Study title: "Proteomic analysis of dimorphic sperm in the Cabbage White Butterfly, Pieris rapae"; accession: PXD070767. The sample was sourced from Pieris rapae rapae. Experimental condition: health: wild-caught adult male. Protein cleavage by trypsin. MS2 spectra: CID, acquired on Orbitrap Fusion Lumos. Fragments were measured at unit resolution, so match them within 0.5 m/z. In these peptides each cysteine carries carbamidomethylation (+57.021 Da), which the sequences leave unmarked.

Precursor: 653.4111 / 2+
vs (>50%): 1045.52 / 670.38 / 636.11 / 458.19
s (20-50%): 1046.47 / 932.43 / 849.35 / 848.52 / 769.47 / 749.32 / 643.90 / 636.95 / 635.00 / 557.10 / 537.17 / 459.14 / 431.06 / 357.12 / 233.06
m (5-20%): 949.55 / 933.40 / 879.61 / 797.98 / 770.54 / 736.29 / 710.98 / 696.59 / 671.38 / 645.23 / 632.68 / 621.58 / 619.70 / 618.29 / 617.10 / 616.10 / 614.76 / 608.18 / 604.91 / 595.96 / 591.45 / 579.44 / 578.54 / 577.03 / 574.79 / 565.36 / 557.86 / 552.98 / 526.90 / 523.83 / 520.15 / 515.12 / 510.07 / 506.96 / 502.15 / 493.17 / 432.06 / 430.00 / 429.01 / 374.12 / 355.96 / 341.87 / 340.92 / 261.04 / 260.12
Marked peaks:
233.06 a_2
260.12 y_2
261.04 b_2
357.12 y_3
374.12 b_3
458.19 y_4
459.14 y_4 isotope
537.17 b_4
557.10 y_5
618.29 b_5-H2O
636.11 b_5
636.95 b_5 isotope
670.38 y_6
671.38 y_6 isotope
749.32 b_6
769.47 y_7
770.54 y_7 isotope
848.52 b_7
849.35 b_7 isotope
932.43 y_8
933.40 y_8 isotope
949.55 b_8
1045.52 y_9
Possible sequences:
1. FLLYVIVTPLK, 0.99
PTMs: none | Molecular formula: C67H108N12O14 | Precursor mass error: -2.4 ppm | Intensity explained: 58% | Bond coverage: 8 of 10 | Observed mass: 1304.808 Da